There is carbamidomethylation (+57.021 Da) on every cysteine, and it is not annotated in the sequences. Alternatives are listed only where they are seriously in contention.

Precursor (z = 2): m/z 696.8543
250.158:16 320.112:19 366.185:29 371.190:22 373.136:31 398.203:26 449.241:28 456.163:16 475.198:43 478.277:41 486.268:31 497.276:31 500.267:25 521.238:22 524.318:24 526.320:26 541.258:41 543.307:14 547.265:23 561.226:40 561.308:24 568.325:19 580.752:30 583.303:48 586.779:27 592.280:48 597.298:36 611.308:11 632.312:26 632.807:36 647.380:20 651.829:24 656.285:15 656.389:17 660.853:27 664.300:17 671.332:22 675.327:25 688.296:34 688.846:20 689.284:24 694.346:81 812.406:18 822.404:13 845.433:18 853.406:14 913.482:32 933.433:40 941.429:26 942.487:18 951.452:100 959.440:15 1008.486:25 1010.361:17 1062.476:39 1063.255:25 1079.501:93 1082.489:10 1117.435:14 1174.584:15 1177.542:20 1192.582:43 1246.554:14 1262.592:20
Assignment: SIIQEQESIMSK - very strong, 99%
Molecular formula: C58H101N15O22S
Matched intensity: 26%
Bond coverage: 6 of 11
Order not shown by the fragments: S1-I2, E7-S8, I9-K12
Assignments:
y4	478.277
y6	694.346
y7	822.404
y8-18	933.433
y8	951.452
y9-17	1062.476
y9	1079.501
y10-18	1174.584
y10	1192.582

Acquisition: Sample organism: Arabidopsis thaliana. The sample: material: flower buds; genotype: pPCNA1-PCNA1-TagRFP expressing; treatment: pull-down with RFP-Trap; extract: formaldehyde cross-linked RFP-Trap immunoprecipitate. The proteins underwent trypsin digestion. Mass spectrometer: timsTOF Pro 2.